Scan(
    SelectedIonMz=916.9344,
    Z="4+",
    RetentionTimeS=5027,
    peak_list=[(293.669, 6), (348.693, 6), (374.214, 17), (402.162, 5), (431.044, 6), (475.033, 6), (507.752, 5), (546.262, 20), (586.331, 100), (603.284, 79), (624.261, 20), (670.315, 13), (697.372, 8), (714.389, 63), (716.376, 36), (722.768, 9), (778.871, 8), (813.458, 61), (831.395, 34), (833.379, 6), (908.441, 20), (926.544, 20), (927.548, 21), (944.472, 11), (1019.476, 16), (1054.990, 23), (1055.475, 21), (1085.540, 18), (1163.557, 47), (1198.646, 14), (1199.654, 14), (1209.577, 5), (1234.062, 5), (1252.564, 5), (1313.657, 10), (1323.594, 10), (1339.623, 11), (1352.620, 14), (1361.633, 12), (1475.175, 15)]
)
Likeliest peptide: ADLMDRLQAALDNEAGGRPAMEPGN[Ammonia-loss]GSLDLGGDAAGR
Est. probability: 35%
Alternative assignments: none in contention
Marked peaks:
374.21 y4
507.75 b9^2+
546.26 y6
603.28 y7
670.32 y15^2+
716.38 y8
778.87 b14^2+
831.40 y9
944.47 y10
1019.48 y22^2+
1054.99 y23^2+
1085.54 b10
1163.56 b22^2+
1313.66 b12
1339.62 y15
1352.62 b27-NH3^2+
1361.63 y29^2+
1475.18 b29^2+

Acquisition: Sample origin: Mus musculus. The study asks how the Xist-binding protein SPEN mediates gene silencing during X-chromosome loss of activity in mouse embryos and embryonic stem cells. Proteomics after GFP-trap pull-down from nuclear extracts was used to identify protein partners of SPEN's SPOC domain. Experimental condition: material: nuclear extract; extract: GFP-trap immunoprecipitate. Protein cleavage by trypsin. Which instrument and fragmentation? Q Exactive HF-X and HCD.